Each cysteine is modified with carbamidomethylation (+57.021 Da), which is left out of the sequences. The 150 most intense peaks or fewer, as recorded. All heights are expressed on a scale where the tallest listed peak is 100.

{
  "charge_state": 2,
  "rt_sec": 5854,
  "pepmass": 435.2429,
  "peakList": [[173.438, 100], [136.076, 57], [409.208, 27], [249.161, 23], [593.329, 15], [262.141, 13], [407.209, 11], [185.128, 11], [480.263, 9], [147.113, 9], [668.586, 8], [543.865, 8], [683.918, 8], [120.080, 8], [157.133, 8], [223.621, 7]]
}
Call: YIALFDK
Certainty: 80%
Not ruled out: YLALFDK (prob. 15%)
The I/L forms fit the peaks equally well.
Fragment annotation under the best match: 120.08 imm F; 136.08 imm Y; 147.11 y1; 157.13 internal IA-CO; 185.13 internal IA; 249.16 a2; 262.14 y2; 409.21 y3; 593.33 y5

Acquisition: The sample was taken from Mus musculus. Immunoprecipitation of SLX/SLXL1 from mouse testis lysate followed by mass spectrometry. Testes from wild type, Slx knockout, Slxl1 knockout and double knockout males were compared to identify interacting proteins. Sample details: material: testis lysate; treatment: SLX/SLXL1 antibody immunoprecipitation. Cleaved with trypsin. Fragmentation: HCD.